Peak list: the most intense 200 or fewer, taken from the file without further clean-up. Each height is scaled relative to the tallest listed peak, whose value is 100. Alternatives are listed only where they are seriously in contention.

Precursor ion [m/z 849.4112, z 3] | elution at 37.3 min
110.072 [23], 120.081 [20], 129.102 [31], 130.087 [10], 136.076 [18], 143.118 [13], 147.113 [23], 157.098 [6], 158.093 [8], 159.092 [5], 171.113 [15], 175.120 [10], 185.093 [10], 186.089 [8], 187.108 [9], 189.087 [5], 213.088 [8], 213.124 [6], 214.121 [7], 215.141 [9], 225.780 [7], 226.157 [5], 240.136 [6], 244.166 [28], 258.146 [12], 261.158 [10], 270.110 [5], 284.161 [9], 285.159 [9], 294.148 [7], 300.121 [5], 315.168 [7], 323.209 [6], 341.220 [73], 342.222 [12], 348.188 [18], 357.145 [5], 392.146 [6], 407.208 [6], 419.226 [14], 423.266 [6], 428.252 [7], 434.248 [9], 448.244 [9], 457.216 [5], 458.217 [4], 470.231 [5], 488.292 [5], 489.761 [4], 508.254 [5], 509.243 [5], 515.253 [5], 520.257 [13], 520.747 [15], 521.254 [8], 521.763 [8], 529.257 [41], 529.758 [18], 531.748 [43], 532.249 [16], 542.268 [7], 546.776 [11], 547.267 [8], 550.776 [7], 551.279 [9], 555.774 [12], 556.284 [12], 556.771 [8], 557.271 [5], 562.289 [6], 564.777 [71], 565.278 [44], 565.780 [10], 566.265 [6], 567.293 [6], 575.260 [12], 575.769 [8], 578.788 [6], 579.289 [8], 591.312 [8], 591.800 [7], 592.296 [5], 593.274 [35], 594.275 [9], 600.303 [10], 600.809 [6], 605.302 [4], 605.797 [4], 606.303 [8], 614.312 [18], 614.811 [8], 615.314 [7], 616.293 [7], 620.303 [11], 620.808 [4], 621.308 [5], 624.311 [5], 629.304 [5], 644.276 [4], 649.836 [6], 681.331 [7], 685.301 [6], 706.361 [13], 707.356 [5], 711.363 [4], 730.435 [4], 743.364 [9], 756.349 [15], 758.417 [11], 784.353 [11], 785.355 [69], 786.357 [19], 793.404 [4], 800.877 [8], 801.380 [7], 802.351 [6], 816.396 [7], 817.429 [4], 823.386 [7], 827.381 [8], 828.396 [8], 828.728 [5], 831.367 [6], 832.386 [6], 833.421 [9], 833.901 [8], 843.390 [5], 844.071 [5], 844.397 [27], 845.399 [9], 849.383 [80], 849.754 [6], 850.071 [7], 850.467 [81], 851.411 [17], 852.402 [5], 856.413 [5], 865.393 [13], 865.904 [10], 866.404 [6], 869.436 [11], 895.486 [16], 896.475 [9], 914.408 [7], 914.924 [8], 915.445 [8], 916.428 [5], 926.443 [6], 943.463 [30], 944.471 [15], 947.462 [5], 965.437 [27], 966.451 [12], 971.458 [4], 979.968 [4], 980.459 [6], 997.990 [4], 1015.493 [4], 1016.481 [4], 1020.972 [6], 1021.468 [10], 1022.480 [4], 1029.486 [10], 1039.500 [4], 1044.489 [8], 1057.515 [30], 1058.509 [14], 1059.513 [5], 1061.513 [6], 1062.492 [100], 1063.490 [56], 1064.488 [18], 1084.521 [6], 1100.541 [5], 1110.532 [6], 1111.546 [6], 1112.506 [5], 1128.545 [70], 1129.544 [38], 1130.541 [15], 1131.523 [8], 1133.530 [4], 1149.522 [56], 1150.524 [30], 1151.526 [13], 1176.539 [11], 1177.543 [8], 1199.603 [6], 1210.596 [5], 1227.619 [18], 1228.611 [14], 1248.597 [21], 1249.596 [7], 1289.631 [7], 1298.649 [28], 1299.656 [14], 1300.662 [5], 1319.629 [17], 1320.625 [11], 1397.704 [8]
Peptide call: LEYRPVHM(ox)NTLDDEVETFPPK [99%]
Chemical formula: C113H172N28O37S
Monoisotopic mass: 2545.2159 Da
Error: -1.6 ppm
Intensity explained: 18%
Bonds covered: 14 of 20
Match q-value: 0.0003
Ion assignments: 147.113 is y1, 244.166 is y2, 341.220 is y3, 171.113 is y3++, 488.292 is y4, 1061.513 is y9, 1176.539 is y10, 1289.631 is y11, 758.417 is b6, 895.486 is b7, 448.244 is b7++, 521.763 is b8++, 578.788 is b9++, 629.304 is b10++, 743.364 is b12++, 800.877 is b13++, 865.393 is b14++, 914.924 is b15++, 129.102 is y1-H2O, 130.087 is y1-NH3, 226.157 is y2-H2O, 323.209 is y3-H2O, 1044.489 is y9-NH3, 620.303 is b10-H2O++, 1020.972 is b17-H2O++, 1021.468 is b17-NH3++, 215.141 is a2, 110.072 is imm(H), 120.081 is imm(F), 136.076 is imm(Y), 342.222 is y3 iso1, 579.289 is b9++ iso1, 620.808 is b10-H2O++ iso1, 621.308 is b10-H2O++ iso2, 801.380 is b13++ iso1, 1177.543 is y10 iso1

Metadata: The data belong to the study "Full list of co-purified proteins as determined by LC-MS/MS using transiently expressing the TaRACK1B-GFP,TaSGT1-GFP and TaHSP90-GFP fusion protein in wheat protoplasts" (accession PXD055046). The analysed material came from Triticum aestivum. GFP-tagged wheat proteins TaRACK1B, TaSGT1 and TaHSP90 were transiently expressed in wheat protoplasts and immunoprecipitated to identify their co-purifying interacting proteins by LC-MS/MS. Each run holds the pull-down of one bait protein. Sample conditions: material: protoplasts; genotype: transient expression of TaSGT1-GFP; treatment: bait TaSGT1-GFP; time: 16 h after transfection; extract: immunoprecipitation eluate. Proteins were proteolysed with trypsin. Note that fragmentation was by HCD.